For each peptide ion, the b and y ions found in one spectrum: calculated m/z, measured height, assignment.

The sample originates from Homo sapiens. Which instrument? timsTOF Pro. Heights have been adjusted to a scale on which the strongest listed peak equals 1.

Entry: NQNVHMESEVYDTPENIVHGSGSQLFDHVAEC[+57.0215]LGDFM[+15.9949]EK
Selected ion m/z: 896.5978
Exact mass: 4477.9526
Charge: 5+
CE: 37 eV
m/z, Abund, assignment
357.152, 0.42, b3
427.185, 1.00, b7^2
456.220, 0.31, b4
535.222, 0.57, b9^2
570.259, 0.26, y4
584.756, 0.78, b10^2
593.279, 0.28, b5
666.288, 0.61, b11^2
685.286, 0.40, y5
723.801, 0.85, b12^2
724.320, 0.65, b6
726.318, 0.44, y12^2
742.308, 0.51, y6
774.325, 0.54, b13^2
853.362, 0.15, b7
887.373, 0.42, b15^2
1015.422, 0.34, y8
1050.471, 0.56, b18^2
1069.437, 0.35, b9
1121.991, 0.46, y20^2
1144.465, 0.35, y9
1168.505, 0.69, b10
1215.502, 0.28, y10
1296.597, 0.38, y23^2
1331.568, 0.36, b11
1547.643, 0.22, b13

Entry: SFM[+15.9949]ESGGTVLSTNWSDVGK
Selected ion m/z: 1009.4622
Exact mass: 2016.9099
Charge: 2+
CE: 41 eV
m/z, Abund, assignment
303.203, 0.40, y3
418.230, 0.36, y4
505.262, 0.71, y5
511.186, 0.52, b4
598.218, 0.53, b5
655.239, 0.77, b6
691.341, 0.66, y6
805.384, 0.65, y7
813.308, 0.40, b8
906.432, 1.00, y8
912.377, 0.23, b9
993.464, 0.37, y9
1025.461, 0.44, b10
1106.548, 0.22, y10
1363.685, 0.37, y13
1420.707, 0.14, y14
1507.739, 0.23, y15

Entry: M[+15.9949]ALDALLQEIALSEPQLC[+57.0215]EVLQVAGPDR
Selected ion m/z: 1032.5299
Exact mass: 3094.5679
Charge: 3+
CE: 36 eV
m/z, Abund, assignment
387.199, 0.36, y3
444.220, 0.30, y4
515.257, 0.43, y5
614.326, 0.77, y6
631.312, 0.57, b6
791.406, 1.00, y14^2
855.468, 0.46, y8

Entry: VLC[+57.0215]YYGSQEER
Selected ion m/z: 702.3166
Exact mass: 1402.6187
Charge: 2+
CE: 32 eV
m/z, Abund, assignment
373.190, 0.51, b3
536.254, 0.54, b4
561.263, 1.00, y4
648.295, 0.76, y5
705.316, 0.58, y6
868.380, 0.50, y7
1031.443, 0.41, y8
1191.474, 0.67, y9

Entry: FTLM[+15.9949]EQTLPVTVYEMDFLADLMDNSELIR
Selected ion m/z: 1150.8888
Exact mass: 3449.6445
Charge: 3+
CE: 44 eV
m/z, Abund, assignment
362.207, 0.65, b3
509.243, 0.61, b4
530.330, 0.10, y4
617.362, 0.44, y5
846.432, 0.24, y7
867.392, 0.69, b7
977.472, 0.24, y8
980.476, 1.00, b8
1090.556, 0.67, y9
1176.597, 0.07, b10
1205.583, 0.50, y10
1276.620, 0.39, y11
1277.645, 0.21, b11
1389.704, 0.08, y12

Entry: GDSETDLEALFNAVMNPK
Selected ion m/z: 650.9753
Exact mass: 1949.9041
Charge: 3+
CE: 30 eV
m/z, Abund, assignment
387.202, 0.45, y7^2
460.737, 0.76, y8^2
489.249, 0.95, y4
588.317, 0.92, y5
659.354, 0.63, y6
718.289, 0.53, b7
773.397, 1.00, y7
846.419, 0.82, y15^2
918.369, 0.48, b9
920.466, 0.08, y8
1033.550, 0.23, y9

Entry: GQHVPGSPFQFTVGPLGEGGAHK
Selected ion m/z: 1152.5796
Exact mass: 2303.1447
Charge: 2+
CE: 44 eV
m/z, Abund, assignment
323.146, 0.85, b3
412.230, 0.94, y4
422.215, 1.00, b4
663.321, 0.67, b7
922.474, 0.96, y10
1269.659, 0.62, y13

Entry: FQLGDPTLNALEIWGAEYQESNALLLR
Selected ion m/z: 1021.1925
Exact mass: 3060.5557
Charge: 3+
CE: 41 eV
m/z, Abund, assignment
389.218, 1.00, b3
401.287, 0.58, y3
514.371, 0.99, y4
561.267, 0.24, b5
699.451, 0.21, y6
732.378, 0.91, y13^2
872.451, 0.96, b8
915.526, 0.32, y8
1412.742, 0.75, b13

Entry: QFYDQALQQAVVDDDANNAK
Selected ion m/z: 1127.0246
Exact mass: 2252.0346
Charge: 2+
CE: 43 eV
m/z, Abund, assignment
682.283, 0.38, b5
753.320, 1.00, b6
862.354, 0.38, y8
866.404, 0.68, b7
994.463, 0.58, b8
1122.521, 0.42, b9
1131.528, 0.29, y11
1193.559, 0.16, b10
1391.695, 0.19, b12